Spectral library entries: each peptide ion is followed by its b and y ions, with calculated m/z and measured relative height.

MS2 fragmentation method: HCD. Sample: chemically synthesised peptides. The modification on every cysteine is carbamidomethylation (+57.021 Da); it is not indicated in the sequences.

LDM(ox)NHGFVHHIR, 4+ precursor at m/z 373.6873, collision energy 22
175.119, 10 "y1";
213.135, 90 "y3 2+";
229.118, 20 "b2";
281.664, 30 "y4 2+";
288.203, 30 "y2";
334.851, 10 "y8 3+";
372.865, 20 "y9 3+";
421.877, 160 "y10 3+";
425.262, 70 "y3";
433.243, 60 "y7 2+";
460.219, 999 "y11 3+";
501.773, 30 "y8 2+";
558.794, 50 "y9 2+";
562.321, 20 "y4"

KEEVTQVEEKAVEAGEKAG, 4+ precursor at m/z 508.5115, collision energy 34
147.076, 154 "y2";
202.611, 115 "y4 2+";
231.121, 77 "y5 2+";
258.145, 461 "b2";
266.640, 115 "y6 2+";
275.171, 653 "y3";
294.155, 115 "b5 2+";
331.161, 192 "y7 2+";
387.187, 461 "b3";
404.214, 192 "y4";
461.235, 922 "y5";
480.261, 231 "y10 2+";
486.256, 999 "b4";
524.270, 77 "b14 3+";
532.273, 845 "y6";
544.783, 269 "y11 2+";
587.304, 423 "b5";
600.809, 461 "b10 2+";
609.304, 500 "y12 2+";
636.328, 346 "b11 2+";
658.838, 538 "y13 2+";
661.315, 423 "y7";
685.862, 77 "b12 2+";
715.362, 692 "b6";
750.383, 38 "b13 2+";
760.384, 231 "y8";
814.430, 192 "b7";
831.421, 307 "y9";
943.473, 115 "b8";
959.516, 77 "y10";
1072.516, 115 "b9";
1088.558, 38 "y11"

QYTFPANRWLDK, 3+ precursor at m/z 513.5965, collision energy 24
147.113, 40 "y1";
262.140, 20 "y2";
292.129, 20 "b2";
451.746, 20 "y7 2+";
500.272, 999 "y8 2+";
573.806, 210 "y9 2+";
624.330, 290 "y10 2+";
696.838, 20 "b11 2+";
705.862, 60 "y11 2+";
999.537, 20 "y8"

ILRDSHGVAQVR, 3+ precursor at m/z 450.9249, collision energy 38
175.119, 889 "y1";
227.175, 85 "b2";
274.187, 183 "y2";
361.701, 634 "b6 2+";
383.277, 122 "b3";
383.720, 207 "y7 2+";
390.212, 877 "b7 2+";
402.246, 244 "y3";
427.236, 49 "y8 2+";
439.746, 122 "b8 2+";
473.283, 999 "y4";
475.264, 73 "b9 2+";
484.749, 24 "y9 2+";
498.303, 353 "b4";
539.294, 12 "b10 2+";
562.800, 61 "y10 2+";
572.352, 305 "y5";
585.336, 292 "b5";
619.342, 207 "y11 2+";
629.373, 999 "y6";
722.394, 37 "b6";
766.432, 37 "y7";
779.416, 85 "b7";
853.464, 37 "y8";
968.491, 37 "y9"